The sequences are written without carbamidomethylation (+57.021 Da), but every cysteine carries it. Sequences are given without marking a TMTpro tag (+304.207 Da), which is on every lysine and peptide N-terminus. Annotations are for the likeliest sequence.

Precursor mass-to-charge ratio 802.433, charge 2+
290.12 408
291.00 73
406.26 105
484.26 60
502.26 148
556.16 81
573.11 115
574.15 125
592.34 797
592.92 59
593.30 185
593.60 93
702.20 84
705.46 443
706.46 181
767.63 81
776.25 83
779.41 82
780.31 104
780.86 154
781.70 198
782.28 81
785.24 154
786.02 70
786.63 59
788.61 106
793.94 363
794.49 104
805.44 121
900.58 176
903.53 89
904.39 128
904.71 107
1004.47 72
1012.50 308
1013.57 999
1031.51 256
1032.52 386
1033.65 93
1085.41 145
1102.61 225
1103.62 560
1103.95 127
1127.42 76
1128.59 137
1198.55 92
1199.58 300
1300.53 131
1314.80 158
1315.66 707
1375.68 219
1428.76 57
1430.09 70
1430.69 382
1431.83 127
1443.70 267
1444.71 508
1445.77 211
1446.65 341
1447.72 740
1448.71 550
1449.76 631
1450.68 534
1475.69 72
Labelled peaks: 290.12 y2+ | 406.26 b1+ | 484.26 y4-H2O+ | 502.26 y4+ | 556.16 y5-NH3+ | 573.11 y5+ | 592.34 b3+ | 705.46 b4+ | 706.46 b4+ isotope | 782.28 y7-H2O+ | 786.63 b5-H2O+ | 903.53 b6+ | 1012.50 y9+ | 1013.57 b7-H2O+ | 1031.51 b7+ | 1102.61 b8+ | 1127.42 y10+ | 1198.55 y11+ | 1199.58 b9+ | 1314.80 b10+
Rank 1: TADLVVQAPDDR
Assignment confidence: 99%
Modifications: only the fixed ones; Elemental formula: C62[13C]7H115N17[15N]2O24; Matched intensity: 34%; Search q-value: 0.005; From protein: Exoenzymes regulatory protein AepA in lipid-linked oligosaccharide synthesis cluster (KY5_1166c, A0A291Q3Y6); Order not fixed by the main ion series: D11-R12

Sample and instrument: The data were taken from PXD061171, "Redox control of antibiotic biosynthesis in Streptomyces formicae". The sample was prepared from Streptomyces formicae. The sample: material: whole-cell biomass; medium: SFM agar; time: 5 days growth. Protein cleavage by trypsin. These are CID spectra acquired on Orbitrap Eclipse. Fragment masses are of low resolution, good to about 0.5 m/z.